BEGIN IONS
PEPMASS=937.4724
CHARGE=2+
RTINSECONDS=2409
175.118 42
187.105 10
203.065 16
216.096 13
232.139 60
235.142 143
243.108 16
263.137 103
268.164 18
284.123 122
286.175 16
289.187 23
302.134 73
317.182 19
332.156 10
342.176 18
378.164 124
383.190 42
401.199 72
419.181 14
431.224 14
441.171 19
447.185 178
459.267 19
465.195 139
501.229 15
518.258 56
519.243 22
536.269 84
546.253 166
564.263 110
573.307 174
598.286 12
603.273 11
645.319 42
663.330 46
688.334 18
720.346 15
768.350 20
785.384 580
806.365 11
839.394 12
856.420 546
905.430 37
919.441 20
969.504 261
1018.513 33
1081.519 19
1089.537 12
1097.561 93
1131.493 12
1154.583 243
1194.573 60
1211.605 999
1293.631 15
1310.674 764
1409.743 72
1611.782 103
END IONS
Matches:
1. YVDSVVGGQIAPDNNIGR	near certain
Mods: none | Calculated mass: 1872.9330 Da | Explained intensity: 92% | Backbone bonds with an ion: 15 of 17
Fragment matches:
175.118: y1
187.105: int. SV
203.065: int. DS
232.139: y2
235.142: a2
243.108: int. GGQ
263.137: b2
268.164: int. SVV-H2O
284.123: int. APD
286.175: int. SVV
302.134: int. VDS
342.176: int. NNI
378.164: b3
401.199: int. VDSV
441.171: int. PDNN
447.185: b4-H2O
459.267: y4
465.195: b4
536.269: a5
546.253: b5-H2O
564.263: b5
573.307: y5
645.319: b6-H2O
663.330: b6
688.334: y6
720.346: b7
785.384: y7
839.394: y8-NH3
856.420: y8
905.430: b9
969.504: y9
1018.513: b10
1097.561: y10
1154.583: y11
1194.573: y12-NH3
1211.605: y12
1310.674: y13
1409.743: y14

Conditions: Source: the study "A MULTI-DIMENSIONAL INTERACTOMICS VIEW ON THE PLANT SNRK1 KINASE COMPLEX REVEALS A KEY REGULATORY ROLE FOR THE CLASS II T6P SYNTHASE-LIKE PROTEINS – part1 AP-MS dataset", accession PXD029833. Sample origin: Arabidopsis thaliana. Proteolytic enzyme: trypsin.